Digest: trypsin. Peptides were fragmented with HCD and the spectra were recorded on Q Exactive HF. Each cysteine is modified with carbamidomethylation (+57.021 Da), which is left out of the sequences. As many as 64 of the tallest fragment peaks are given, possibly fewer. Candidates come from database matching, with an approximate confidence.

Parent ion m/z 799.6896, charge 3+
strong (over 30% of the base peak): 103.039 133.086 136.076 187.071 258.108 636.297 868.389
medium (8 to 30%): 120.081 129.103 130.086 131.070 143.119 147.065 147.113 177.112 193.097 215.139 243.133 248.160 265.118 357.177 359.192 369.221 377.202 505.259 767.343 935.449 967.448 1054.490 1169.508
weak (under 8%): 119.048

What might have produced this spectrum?
GEAVNTATTYGYDSVTMMQETK (0.99)

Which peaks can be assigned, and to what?
y1-18 = 129.10, y1-17 = 130.09, Imm-Y = 136.08, y1 = 147.11, b2 = 187.07, y2 = 248.16, b3 = 258.11, int. TY = 265.12, b4 = 357.18, y3-18 = 359.19, y3 = 377.20, y4 = 505.26, y5 = 636.30, y6 = 767.34, y7 = 868.39, y8 = 967.45, y9 = 1054.49, y10 = 1169.51

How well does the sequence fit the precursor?
Calculation gives m/z 799.6910, hence an error of -1.8 ppm.

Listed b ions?
b2, b3 and b4.